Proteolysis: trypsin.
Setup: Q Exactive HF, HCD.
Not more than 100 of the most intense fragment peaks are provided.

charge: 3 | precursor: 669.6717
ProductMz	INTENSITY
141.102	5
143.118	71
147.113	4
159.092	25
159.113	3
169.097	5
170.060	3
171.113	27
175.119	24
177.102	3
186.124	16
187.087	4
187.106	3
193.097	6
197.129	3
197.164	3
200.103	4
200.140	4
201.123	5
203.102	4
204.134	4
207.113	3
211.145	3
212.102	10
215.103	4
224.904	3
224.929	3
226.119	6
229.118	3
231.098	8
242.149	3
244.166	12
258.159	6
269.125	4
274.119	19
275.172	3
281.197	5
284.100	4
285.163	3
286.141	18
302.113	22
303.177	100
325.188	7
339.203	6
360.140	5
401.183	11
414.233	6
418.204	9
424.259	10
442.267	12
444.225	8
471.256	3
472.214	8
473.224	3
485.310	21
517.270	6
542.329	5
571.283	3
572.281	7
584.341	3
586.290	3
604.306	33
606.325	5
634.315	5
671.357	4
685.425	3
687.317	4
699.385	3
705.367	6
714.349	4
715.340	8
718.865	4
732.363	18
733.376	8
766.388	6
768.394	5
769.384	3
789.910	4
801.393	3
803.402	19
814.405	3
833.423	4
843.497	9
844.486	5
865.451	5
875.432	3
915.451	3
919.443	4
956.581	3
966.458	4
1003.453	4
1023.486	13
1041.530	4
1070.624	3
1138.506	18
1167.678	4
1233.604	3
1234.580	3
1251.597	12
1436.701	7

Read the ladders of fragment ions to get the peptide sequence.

The precursor has m/z 669.6717 and charge 3+, which gives a neutral mass of 2005.993 Da.

y ladder (C-terminus first), start = water + proton (19.018):
y1 175.119: +156.101 = R
y2 303.177: +128.058 = Q
y3 418.204: +115.027 = D
y4 517.270: +99.066 = V
y5 604.306: +87.036 = S
y6 732.363: +128.057 = Q
y7 803.402: +71.039 = A
y8 966.458: +163.056 = Y
y9 1023.486: +57.028 = G
y10 1138.506: +115.020 = D
y11 1251.597: +113.091 = L/I
y13 1436.701: +185.104 = a gap that could be G + K
The gap from the last y ion to the whole peptide (MH+) is 570.30, which corresponds to an open gap

The b ions, taken from the N-terminus, build up from a proton (1.007):
b2 171.113: +170.106 = a gap that could be A + V, or G + L/I
b3 286.141: +115.028 = D
b4 472.214: +186.073 = W
b5 571.283: +99.069 = V
b ion 1041.530: +470.247 = an open gap

The steps fix [gap 170.106]DWV[gap 185.104]LDGYAQSVDQR, where a mass stands for residues that they leave open. L is written for L/I.

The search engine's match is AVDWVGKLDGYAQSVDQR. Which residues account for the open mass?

- AV: calculated 170.106, observed 170.106
- GK: calculated 185.116, observed 185.104
The whole peptide comes to 2005.986 Da, against 2005.993 measured.

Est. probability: 99%
Ion assignments:
175.119	y1
303.177	y2
418.204	y3
517.270	y4
604.306	y5
732.363	y6
803.402	y7
966.458	y8
1023.486	y9
1138.506	y10
1251.597	y11
1436.701	y13
718.865	y13++
768.394	y14++
171.113	b2
286.141	b3
472.214	b4
571.283	b5
1041.530	b10
401.183	y3-NH3
586.290	y5-H2O
714.349	y6-H2O
715.340	y6-NH3
1233.604	y11-H2O
1234.580	y11-NH3
143.118	a2
444.225	a4
159.113	internal SV-CO
169.097	internal SV-H2O
186.124	internal GK
187.106	internal SV
200.103	internal AQ
201.123	internal LD-CO
215.103	internal VD
229.118	internal LD
274.119	internal DW-CO
302.113	internal DW
414.233	internal GKLD
159.092	W immonium